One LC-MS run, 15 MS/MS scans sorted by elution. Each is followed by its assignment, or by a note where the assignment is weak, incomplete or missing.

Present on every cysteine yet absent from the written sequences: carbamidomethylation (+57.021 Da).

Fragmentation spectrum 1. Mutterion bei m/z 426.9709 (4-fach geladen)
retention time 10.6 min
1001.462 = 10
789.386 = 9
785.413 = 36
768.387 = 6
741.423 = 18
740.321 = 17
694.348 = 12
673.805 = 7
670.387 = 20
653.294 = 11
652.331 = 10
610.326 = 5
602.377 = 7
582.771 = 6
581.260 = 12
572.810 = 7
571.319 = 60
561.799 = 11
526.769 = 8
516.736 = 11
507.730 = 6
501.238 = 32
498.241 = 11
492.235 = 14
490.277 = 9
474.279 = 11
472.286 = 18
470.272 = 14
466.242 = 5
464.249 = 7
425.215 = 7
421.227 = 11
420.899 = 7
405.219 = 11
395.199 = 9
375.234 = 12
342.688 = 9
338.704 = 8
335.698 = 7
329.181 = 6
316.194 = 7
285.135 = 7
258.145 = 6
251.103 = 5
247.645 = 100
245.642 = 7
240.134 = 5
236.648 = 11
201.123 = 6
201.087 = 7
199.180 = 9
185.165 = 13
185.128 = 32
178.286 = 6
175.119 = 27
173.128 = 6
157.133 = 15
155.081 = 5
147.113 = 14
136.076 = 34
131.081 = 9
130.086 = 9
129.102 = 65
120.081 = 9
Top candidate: IVKEAYPDHTQFEK, probability 90%
Monoisotopic mass: 1703.8519 Da
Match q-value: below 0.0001
Protein's organism: Mus musculus
Fragment matches:
y1-H2O: 129.102
immonium Y: 136.076
y8 2+: 501.238
y8-H2O 2+: 492.235
y1: 147.113
a2: 185.165
y3-H2O: 405.219
y12 3+: 498.241
y5: 652.331
y8: 1001.462
y6: 789.386
y6 2+: 395.199
y1-NH3: 130.086
immonium F: 120.081
y11-H2O 2+: 673.805
y9 2+: 582.771
y2-H2O: 258.145
internal-KEA: 329.181

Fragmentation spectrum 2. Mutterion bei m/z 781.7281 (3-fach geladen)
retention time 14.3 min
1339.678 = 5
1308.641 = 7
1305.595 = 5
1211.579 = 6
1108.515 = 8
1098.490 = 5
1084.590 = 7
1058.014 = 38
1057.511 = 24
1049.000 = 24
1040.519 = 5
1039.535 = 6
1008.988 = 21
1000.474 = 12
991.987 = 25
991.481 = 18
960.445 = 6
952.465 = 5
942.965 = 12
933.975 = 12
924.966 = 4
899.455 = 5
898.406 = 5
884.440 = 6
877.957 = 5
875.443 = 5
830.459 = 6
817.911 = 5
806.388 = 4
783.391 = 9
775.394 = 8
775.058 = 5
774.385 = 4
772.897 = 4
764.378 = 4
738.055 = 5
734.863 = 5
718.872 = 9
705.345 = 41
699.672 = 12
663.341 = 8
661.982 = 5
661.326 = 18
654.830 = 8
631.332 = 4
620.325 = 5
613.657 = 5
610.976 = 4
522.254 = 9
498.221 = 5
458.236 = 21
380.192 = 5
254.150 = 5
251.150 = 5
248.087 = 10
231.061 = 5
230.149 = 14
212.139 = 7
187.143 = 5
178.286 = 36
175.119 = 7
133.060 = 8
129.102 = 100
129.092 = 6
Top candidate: TKPPGEEREAEISLKESTLDN, probability 90%
Monoisotopic mass: 2342.1601 Da
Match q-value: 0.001
Protein's organism: Mus musculus
Fragment matches:
y19 3+: 705.345
y19 2+ M+1: 1058.014
y19 2+: 1057.511
y19-NH3 2+: 1049.000
y18 2+: 1008.988
b2: 230.149
y18-NH3 2+: 1000.474
y2: 248.087
y1: 133.060
b2-H2O: 212.139
b19-H2O 2+: 1039.535
y2-NH3: 231.061
y7: 806.388

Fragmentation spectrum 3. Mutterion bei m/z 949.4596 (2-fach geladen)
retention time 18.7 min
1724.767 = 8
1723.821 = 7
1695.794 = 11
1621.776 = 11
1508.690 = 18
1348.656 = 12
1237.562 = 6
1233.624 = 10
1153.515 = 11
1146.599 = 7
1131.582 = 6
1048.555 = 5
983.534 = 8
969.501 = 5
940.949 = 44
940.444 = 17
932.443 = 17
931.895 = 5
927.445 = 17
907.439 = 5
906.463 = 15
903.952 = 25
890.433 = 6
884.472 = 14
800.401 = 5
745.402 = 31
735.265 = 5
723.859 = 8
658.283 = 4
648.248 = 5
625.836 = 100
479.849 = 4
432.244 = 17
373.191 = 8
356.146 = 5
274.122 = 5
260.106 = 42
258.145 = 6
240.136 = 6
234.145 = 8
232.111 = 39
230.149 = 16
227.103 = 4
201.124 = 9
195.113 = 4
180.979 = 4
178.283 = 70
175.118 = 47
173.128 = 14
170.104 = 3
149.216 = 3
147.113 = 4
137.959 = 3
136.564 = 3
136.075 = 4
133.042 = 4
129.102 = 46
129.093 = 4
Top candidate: CVICDSYVRPCTLVR, probability 90%
Monoisotopic mass: 1896.9008 Da
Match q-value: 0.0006
Protein's organism: Mus musculus
Fragment matches:
y10 2+: 625.836
y1: 175.118
prec-NH3 2+: 940.949
b2: 260.106
a2: 232.111
y6: 745.402
y12-NH3: 1508.690
prec-H2O 2+: 940.444
y7-NH3: 884.472
y11-NH3: 1348.656
b9: 1153.515
y13-NH3: 1621.776
b3: 373.191
y9-NH3: 1146.599
b5: 648.248
internal-IC: 274.122
a1: 133.042
immonium Y: 136.075

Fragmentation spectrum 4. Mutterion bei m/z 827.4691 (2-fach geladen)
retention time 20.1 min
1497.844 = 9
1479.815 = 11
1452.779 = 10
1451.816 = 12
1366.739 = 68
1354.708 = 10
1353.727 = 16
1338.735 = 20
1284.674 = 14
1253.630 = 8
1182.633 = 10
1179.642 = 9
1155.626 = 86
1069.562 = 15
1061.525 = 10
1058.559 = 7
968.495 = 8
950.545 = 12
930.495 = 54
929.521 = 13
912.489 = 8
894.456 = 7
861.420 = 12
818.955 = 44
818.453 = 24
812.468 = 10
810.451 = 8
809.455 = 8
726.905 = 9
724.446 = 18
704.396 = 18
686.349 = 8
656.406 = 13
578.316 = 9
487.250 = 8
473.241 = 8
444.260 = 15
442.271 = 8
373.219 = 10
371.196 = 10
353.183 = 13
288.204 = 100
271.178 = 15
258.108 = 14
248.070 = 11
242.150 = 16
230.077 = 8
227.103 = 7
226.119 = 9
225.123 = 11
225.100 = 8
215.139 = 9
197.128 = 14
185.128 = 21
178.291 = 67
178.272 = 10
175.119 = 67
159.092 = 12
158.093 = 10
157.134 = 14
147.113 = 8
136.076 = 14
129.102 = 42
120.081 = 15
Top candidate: LAVGNIRPESLSEIR, probability 90%
Monoisotopic mass: 1652.9210 Da
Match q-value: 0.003
Protein's organism: Mus musculus
Fragment matches:
y2: 288.204
b13: 1366.739
y1: 175.119
y8: 930.495
prec-NH3 2+: 818.955
prec-H2O 2+: 818.453
b2: 185.128
a13: 1338.735
b7: 724.446
y6: 704.396
y12-NH3: 1353.727
y9-NH3: 1069.562
y2-NH3: 271.178
a2: 157.134
b9: 950.545
y13-H2O: 1451.816
b14: 1479.815
y1-NH3: 158.093
y13-NH3: 1452.779
y13-NH3 2+: 726.905
y4-NH3: 487.250
y8-H2O: 912.489
internal-PE: 227.103
Likely interfering peptide: ELQEPECIIVAPTR, 2+, precursor 827.93. Ions: b3 371.196, y3 373.219, y4 444.260, y6 656.406, y8 929.521, y10 1155.626

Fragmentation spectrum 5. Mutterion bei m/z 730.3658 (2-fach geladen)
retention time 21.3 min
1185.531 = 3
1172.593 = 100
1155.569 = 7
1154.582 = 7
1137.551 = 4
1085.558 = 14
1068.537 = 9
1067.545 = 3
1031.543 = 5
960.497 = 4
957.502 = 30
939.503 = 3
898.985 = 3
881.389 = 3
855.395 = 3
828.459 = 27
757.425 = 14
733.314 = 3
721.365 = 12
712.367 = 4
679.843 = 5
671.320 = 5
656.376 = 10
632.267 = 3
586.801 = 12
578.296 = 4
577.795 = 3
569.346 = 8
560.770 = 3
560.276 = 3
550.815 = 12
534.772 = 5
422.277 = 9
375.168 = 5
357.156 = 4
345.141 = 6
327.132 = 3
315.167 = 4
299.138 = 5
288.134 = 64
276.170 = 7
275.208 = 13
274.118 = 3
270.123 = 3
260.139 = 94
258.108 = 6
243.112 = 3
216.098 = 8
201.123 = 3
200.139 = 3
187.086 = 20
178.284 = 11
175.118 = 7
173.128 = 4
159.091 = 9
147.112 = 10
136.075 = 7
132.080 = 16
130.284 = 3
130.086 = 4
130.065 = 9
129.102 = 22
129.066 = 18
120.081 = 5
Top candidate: TWSQEATSFFKK, probability 99%
Monoisotopic mass: 1458.7143 Da
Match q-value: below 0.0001
Protein's organism: Mus musculus
Fragment matches:
y10: 1172.593
a2: 260.139
b2: 288.134
y8: 957.502
y7: 828.459
y1-H2O: 129.102
y6: 757.425
y9: 1085.558
y2: 275.208
y10 2+: 586.801
prec-H2O 2+: 721.365
y5: 656.376
y1: 147.112
immonium W: 159.091
y3: 422.277
y9-NH3: 1068.537
internal-SQ: 216.098
y4: 569.346
y10-NH3: 1155.569
internal-FK: 276.170
y10-H2O: 1154.582
internal-QE: 258.108
internal-SQE: 345.141
immonium F: 120.081
y11 2+: 679.843
y11-NH3 2+: 671.320
y9-NH3 2+: 534.772
b3: 375.168
y1-NH3: 130.086
b3-H2O: 357.156
b5: 632.267
y8-H2O: 939.503
y9-H2O: 1067.545
internal-SQE-H2O: 327.132
y10-H2O 2+: 577.795
b2-H2O: 270.123
b10: 1185.531
internal-WS: 274.118

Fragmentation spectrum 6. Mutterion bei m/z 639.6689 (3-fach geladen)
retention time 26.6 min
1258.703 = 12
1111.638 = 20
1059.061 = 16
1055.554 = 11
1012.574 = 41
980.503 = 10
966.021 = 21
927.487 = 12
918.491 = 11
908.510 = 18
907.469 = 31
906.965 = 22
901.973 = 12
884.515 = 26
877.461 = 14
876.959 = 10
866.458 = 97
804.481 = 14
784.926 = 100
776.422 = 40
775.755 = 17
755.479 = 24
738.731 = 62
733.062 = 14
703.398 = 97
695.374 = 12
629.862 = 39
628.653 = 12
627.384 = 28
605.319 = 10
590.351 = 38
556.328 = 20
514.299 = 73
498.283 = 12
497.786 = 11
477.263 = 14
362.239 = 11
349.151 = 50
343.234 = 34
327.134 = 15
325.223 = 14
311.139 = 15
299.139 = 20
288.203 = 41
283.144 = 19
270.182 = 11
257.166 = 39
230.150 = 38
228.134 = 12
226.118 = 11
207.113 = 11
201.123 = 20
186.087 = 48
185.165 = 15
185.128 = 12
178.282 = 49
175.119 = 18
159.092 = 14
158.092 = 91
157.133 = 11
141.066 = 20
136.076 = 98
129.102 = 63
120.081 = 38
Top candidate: NAYYFFVQEKIPELR, probability 99%
Monoisotopic mass: 1915.9832 Da
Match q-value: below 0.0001
Protein's organism: Mus musculus
Fragment matches:
y12 2+: 784.926
immonium Y: 136.076
y11 2+: 703.398
y13 2+: 866.458
a2: 158.092
y4: 514.299
b3: 349.151
b2: 186.087
y8: 1012.574
y2: 288.203
y12-NH3 2+: 776.422
y10 2+: 629.862
immonium F: 120.081
y5: 627.384
y7: 884.515
y6: 755.479
y9 2+: 556.328
y9: 1111.638
internal-YY-CO: 299.139
internal-YF-CO: 283.144
y1: 175.119
internal-YY: 327.134
internal-YF: 311.139
y10: 1258.703
y14 2+: 901.973
y8-NH3 2+: 498.283
internal-VQ: 228.134
y8-H2O 2+: 497.786

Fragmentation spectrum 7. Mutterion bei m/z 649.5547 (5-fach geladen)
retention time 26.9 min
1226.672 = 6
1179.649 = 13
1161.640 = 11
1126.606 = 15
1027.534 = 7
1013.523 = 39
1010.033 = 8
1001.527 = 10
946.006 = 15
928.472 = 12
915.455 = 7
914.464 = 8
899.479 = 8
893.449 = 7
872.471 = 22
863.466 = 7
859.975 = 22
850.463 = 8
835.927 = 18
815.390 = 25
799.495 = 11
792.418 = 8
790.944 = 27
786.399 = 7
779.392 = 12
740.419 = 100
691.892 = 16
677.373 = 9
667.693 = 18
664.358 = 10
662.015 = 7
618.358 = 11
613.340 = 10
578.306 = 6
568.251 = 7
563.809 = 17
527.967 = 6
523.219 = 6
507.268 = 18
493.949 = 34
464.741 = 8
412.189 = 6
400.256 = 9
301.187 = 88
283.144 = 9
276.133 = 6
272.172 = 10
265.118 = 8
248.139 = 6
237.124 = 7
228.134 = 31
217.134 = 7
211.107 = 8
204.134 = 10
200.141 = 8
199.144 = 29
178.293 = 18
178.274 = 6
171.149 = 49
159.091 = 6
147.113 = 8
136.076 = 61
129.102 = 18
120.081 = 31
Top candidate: VVTQDKDINIVQFYTPFGEHLGTLKVPGK, probability 99%
Monoisotopic mass: 3242.7339 Da
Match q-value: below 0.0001
Fragment matches:
y14 2+: 740.419
y3: 301.187
immonium Y: 136.076
a2: 171.149
b9: 1013.523
y14 3+: 493.949
immonium F: 120.081
internal-IN: 228.134
b2: 199.144
y15 2+: 790.944
y16 2+: 872.471
b9 2+: 507.268
y1-H2O: 129.102
b10 2+: 563.809
y13 2+: 691.892
b10: 1126.606
y17 2+: 946.006
y8: 799.495
y12 2+: 618.358
y18-NH3 2+: 1001.527
y2: 204.134
b11 2+: 613.340
y4: 400.256
b12 2+: 677.373
y1: 147.113
b8: 899.479
internal-YT: 265.118
y18 2+: 1010.033
internal-IN-CO: 200.141
internal-PFGEH: 568.251
internal-YT-CO: 237.124
b7: 786.399
y16-H2O 2+: 863.466
internal-QF-CO: 248.139
internal-QF: 276.133
internal-FYT: 412.189

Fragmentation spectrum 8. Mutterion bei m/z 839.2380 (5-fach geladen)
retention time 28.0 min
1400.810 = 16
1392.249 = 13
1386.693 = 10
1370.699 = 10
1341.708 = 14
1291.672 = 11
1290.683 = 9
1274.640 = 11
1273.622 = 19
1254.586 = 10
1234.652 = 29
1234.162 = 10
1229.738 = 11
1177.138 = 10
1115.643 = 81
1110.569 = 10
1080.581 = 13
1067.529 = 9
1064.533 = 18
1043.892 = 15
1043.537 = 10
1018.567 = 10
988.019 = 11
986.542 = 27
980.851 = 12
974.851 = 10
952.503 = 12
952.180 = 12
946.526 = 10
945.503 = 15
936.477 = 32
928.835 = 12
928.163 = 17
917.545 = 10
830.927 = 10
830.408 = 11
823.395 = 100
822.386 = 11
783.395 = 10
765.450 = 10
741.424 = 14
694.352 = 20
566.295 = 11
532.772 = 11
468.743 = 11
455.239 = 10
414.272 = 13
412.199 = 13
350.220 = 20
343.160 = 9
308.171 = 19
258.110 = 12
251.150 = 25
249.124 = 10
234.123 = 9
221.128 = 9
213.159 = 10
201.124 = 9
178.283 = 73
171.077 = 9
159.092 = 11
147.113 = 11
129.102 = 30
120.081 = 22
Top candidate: IHVSEQELQSTSATTIDDSHLEELKTALPTPDKLLGFK, probability 90%
Monoisotopic mass: 4191.1587 Da
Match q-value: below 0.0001
Protein's organism: Mus musculus
Fragment matches:
b7: 823.395
y10: 1115.643
b8: 936.477
y1-H2O: 129.102
b2: 251.150
immonium F: 120.081
b6: 694.352
b3: 350.220
b9: 1064.533
y25 3+: 928.163
y13: 1400.810
b7 2+: 412.199
internal-LKTA: 414.272
internal-EQ: 258.110
y27 3+: 980.851
b5: 566.295
b9 2+: 532.772
b8 2+: 468.743
y1: 147.113
y8: 917.545
y29 3+: 1043.537
y22 2+: 1234.162
y23 2+: 1290.683

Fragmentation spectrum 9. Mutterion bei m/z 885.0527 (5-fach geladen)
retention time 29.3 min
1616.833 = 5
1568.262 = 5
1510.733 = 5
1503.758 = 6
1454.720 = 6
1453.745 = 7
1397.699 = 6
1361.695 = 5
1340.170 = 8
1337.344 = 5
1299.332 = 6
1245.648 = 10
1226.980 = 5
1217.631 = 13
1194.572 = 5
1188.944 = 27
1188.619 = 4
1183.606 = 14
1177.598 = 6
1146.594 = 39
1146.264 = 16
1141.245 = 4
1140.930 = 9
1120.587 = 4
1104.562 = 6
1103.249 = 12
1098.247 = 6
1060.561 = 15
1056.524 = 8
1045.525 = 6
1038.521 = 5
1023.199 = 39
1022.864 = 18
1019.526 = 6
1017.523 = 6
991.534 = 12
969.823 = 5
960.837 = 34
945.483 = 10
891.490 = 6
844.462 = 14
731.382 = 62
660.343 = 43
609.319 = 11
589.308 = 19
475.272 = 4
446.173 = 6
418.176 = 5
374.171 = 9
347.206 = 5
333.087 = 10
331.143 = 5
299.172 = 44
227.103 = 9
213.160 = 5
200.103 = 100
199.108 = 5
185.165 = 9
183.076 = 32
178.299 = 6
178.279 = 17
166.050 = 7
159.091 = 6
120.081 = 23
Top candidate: AQVLDCGLQEQLWPHMESLRPRPSVYIPEFIAANQTAR, probability 90%
Monoisotopic mass: 4420.2209 Da
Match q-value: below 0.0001
Protein's organism: Mus musculus
Fragment matches:
b2: 200.103
y7: 731.382
b3: 299.172
y6: 660.343
y29 3+ M+1: 1146.594
y26 3+ M+1: 1023.199
y25 3+: 960.837
b2-NH3: 183.076
y30 3+: 1188.944
immonium F: 120.081
y5: 589.308
y26 3+: 1022.864
y29 3+: 1146.264
y27 3+: 1060.561
y8: 844.462
y11: 1217.631
y9: 991.534
y28 3+: 1103.249
y11 2+: 609.319
y32 3+: 1245.648
internal-DCG: 333.087
internal-VL-CO: 185.165
internal-PE: 227.103
internal-PEF: 374.171
internal-LDCG: 446.173
immonium W: 159.091
internal-CGL: 331.143
internal-VL: 213.160
y3: 347.206
internal-PE-CO: 199.108
y34 3+: 1337.344
y10: 1120.587

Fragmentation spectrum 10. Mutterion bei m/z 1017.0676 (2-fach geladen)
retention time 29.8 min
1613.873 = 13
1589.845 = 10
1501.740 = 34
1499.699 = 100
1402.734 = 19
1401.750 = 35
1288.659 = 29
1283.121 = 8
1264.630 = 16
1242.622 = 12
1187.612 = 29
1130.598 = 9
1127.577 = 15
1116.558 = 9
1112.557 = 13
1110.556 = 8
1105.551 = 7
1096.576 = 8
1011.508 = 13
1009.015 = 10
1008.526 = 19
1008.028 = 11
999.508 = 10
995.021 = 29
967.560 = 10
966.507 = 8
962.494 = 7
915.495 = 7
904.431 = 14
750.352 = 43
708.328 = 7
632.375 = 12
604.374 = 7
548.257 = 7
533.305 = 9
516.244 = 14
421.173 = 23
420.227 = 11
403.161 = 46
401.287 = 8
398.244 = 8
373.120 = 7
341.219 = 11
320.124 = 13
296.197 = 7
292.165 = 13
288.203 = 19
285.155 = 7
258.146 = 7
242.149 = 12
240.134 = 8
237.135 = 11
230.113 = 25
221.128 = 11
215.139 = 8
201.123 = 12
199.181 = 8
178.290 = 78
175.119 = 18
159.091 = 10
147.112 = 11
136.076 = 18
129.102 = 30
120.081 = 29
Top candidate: YKQIVLTGILEQVVNCR, probability 99%
Monoisotopic mass: 2032.1139 Da
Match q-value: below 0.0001
Protein's organism: Mus musculus
Fragment matches:
y12: 1401.750
y11: 1288.659
y10: 1187.612
y1: 175.119
immonium Y: 136.076
y7: 904.431
y14: 1613.873
b2: 292.165
b5: 632.375
internal-QIV: 341.219
b3: 420.227
y8-H2O: 999.508
y9: 1130.598
b4: 533.305
y4: 548.257

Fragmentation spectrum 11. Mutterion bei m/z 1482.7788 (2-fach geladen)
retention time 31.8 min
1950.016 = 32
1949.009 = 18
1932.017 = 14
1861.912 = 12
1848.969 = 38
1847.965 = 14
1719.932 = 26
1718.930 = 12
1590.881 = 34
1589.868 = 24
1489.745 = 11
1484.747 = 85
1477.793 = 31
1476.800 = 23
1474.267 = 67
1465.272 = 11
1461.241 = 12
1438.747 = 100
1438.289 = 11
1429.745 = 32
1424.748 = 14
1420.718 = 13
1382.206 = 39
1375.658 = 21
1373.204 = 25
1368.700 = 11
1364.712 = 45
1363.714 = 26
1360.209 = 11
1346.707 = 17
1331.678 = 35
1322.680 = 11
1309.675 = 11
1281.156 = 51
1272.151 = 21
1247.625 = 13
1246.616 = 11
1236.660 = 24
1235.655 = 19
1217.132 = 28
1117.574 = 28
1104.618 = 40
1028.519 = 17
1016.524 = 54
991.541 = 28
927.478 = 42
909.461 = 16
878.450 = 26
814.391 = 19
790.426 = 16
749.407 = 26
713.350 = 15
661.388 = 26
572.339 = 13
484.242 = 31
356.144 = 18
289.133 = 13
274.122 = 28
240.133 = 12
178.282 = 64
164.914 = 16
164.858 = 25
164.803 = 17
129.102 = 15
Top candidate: ICKPLHELIMQLLEETPEEKQTTIA, probability 99%
Monoisotopic mass: 2963.5348 Da
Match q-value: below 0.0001
Protein's organism: Mus musculus
Fragment matches:
prec-NH3 2+: 1474.267
y9: 1016.524
b9: 1104.618
b13 M+1: 1590.881
b24-NH3 2+: 1429.745
b16 M+1: 1950.016
b12 M+1: 1477.793
b8: 991.541
y10: 1117.574
b2: 274.122
b7: 878.450
b6: 749.407
b11: 1363.714
y6: 661.388
b23-NH3 2+: 1373.204
b13: 1589.868
b10 M+1: 1236.660
b12: 1476.800
y12: 1375.658
b21-NH3 2+: 1272.151
b10: 1235.655
internal-PEE: 356.144
b16: 1949.009
b11-NH3: 1346.707
y7: 790.426
b15: 1847.965
b16-NH3: 1932.017
y11 M+1: 1247.625
b14: 1718.930
y11: 1246.616
b22-NH3 2+: 1322.680

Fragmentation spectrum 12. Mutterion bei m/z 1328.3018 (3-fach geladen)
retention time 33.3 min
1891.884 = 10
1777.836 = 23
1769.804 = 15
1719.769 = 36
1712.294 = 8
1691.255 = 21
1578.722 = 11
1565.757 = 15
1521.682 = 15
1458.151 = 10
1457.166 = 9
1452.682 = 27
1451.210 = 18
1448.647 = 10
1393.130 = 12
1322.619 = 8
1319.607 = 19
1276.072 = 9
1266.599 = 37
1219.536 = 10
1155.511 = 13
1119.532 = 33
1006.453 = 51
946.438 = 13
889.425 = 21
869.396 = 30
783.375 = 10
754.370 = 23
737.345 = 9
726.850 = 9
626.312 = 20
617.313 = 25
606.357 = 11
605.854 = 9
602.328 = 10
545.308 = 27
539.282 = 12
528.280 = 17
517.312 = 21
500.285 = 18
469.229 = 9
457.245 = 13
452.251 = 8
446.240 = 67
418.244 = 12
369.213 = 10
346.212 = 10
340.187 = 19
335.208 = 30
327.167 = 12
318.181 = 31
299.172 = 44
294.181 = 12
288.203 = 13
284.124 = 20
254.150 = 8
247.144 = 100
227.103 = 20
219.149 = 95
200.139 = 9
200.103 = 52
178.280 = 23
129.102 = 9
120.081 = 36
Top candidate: FVAQVGPEIEQFSIENSTDNPDLWFLHDQSSSAFK, probability 99%
Monoisotopic mass: 3981.8697 Da
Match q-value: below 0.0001
Protein's organism: Mus musculus
Fragment matches:
b2: 247.144
a2: 219.149
b4: 446.240
internal-AQ: 200.103
y9: 1006.453
internal-VAQ: 299.172
y11: 1266.599
y30 2+: 1719.769
immonium F: 120.081
y10: 1119.532
b3: 318.181
y8: 869.396
y12: 1452.682
b5: 545.308
y7: 754.370
y15: 1777.836
a5: 517.312
y15 2+: 889.425
y29 2+: 1691.255
internal-GPE: 284.124
y6: 626.312
internal-PE: 227.103
y23 2+: 1319.607
internal-PEI: 340.187
b5-NH3: 528.280
y26 2+: 1521.682
y13: 1565.757
y16 2+: 946.438
y24 2+: 1393.130
y5: 539.282
y2: 294.181
a4: 418.244
b6: 602.328
y13 2+: 783.375
y25-NH3 2+: 1448.647
y16: 1891.884
y21 2+: 1219.536
y1-H2O: 129.102
y12 2+: 726.850
y7-NH3: 737.345
y25 2+: 1457.166
y22 2+: 1276.072
internal-PEIE: 469.229
y4: 452.251
internal-VGP: 254.150
prec-NH3 3+: 1322.619

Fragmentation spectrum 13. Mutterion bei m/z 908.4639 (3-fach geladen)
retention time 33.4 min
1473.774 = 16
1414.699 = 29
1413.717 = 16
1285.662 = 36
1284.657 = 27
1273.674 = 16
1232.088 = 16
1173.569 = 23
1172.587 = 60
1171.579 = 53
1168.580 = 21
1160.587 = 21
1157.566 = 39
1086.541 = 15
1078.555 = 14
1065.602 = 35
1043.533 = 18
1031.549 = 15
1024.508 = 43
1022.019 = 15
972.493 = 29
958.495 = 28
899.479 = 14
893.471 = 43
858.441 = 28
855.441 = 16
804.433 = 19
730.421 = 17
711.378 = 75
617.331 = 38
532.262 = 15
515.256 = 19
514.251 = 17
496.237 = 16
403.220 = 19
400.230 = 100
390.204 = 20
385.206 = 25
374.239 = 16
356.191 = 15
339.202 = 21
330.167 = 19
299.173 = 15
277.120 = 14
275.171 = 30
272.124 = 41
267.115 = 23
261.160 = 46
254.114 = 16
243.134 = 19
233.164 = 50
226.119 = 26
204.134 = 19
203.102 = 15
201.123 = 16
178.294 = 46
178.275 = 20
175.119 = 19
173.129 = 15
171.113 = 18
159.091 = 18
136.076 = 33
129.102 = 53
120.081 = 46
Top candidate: LFEYQQAQLEAEIENLSWKVER, probability 90%
Monoisotopic mass: 2722.3602 Da
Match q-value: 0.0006
Protein's organism: Mus musculus
Fragment matches:
a2: 233.164
b2: 261.160
immonium F: 120.081
immonium Y: 136.076
y14 2+: 858.441
y9: 1160.587
b3: 390.204
y3: 403.220
y6: 804.433
y1: 175.119
immonium W: 159.091
y12: 1473.774
y10: 1273.674
y20 2+: 1232.088
y17 2+: 1022.019
y8: 1031.549

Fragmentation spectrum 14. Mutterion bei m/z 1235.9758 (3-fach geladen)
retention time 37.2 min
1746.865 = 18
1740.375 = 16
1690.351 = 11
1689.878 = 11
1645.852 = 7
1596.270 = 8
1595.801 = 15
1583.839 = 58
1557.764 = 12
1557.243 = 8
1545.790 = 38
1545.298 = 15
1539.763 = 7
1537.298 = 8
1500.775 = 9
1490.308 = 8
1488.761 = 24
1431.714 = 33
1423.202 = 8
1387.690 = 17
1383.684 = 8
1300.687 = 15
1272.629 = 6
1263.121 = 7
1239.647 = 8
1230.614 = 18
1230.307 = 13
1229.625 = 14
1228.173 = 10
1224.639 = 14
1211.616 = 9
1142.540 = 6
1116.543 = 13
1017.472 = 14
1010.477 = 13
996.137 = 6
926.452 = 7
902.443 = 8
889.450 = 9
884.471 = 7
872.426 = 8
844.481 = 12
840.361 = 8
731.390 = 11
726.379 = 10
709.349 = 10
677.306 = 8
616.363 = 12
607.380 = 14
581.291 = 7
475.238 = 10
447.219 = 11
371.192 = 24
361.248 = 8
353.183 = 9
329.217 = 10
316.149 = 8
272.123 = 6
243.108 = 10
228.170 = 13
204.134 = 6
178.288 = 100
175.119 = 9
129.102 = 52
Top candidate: VKTSTVDLPIESQLLWQLDREMLGLYTENEGK, probability 90%
Monoisotopic mass: 3704.8971 Da
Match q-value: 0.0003
Protein's organism: Mus musculus
Fragment matches:
y1-H2O: 129.102
y26 2+: 1545.790
y24 2+: 1431.714
b2: 228.170
prec-NH3 3+: 1230.307
y9: 1010.477
b6: 616.363
b8: 844.481
y4: 447.219
b7: 731.390
b3: 329.217
y24-NH3 2+: 1423.202
y7: 840.361
y6: 677.306
y3-NH3: 316.149
y13: 1539.763
y28 2+: 1645.852
y2: 204.134

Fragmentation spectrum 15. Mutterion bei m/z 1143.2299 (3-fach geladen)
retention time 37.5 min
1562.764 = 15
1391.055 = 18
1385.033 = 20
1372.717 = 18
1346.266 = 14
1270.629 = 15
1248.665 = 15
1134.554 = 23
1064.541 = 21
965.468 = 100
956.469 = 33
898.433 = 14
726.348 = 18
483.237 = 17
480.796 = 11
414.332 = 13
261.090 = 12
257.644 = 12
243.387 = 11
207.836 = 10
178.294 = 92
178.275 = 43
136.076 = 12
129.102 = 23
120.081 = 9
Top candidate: VLSDAQQDVPAWLEEIAFSTYVPPSFSSSTR, probability 60%
Fragment matches:
y9: 965.468
b9: 956.469
y10: 1064.541
internal-PAWLEE: 726.348
y9 2+: 483.237
y14: 1562.764
immonium Y: 136.076
immonium F: 120.081

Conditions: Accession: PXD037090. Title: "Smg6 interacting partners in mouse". The biological source of the sample is Mus musculus. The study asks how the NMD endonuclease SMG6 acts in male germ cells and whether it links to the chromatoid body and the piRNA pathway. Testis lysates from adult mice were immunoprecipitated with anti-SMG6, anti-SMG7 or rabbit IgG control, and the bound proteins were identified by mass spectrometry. Experimental condition: material: chromatoid body from testis; genotype: Smg6 germ-cell conditional knockout (Ngn3-Cre); extract: DDX4 immunoprecipitation (chromatoid body isolation). The proteins underwent trypsin digestion. MS instrument: LTQ Orbitrap Elite | fragmentation: HCD.